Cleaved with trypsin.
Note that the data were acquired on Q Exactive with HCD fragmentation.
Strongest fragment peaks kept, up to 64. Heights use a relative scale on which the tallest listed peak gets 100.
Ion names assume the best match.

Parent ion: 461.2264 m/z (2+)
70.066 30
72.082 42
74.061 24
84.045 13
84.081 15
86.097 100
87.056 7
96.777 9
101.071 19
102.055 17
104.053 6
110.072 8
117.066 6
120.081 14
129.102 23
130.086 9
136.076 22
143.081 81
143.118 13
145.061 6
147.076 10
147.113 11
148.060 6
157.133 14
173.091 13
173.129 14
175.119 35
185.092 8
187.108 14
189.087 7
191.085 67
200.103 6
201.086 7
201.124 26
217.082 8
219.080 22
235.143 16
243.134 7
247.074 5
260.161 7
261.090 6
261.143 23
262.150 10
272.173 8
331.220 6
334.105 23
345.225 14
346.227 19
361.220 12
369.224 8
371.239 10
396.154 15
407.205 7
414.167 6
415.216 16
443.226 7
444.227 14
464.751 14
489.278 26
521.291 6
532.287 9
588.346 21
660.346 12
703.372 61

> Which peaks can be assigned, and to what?
72.082 = Imm-V, 84.045 = Imm-Q-NH3, 101.071 = Imm-Q, 104.053 = Imm-M, 175.119 = y1+, 191.085 = a2+, 219.080 = b2+, 262.150 = y2+, 334.105 = b3+, 361.220 = y3+, 489.278 = y4+, 588.346 = y5+, 703.372 = y6+

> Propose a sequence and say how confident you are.
SMDVQVSR
Est. probability: 99%
Other candidates: none close

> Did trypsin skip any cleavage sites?
It has none.

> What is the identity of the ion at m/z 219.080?
The peak at m/z 219.080 belongs to b2+, i.e. the first 2 residues (SM), charge 1+.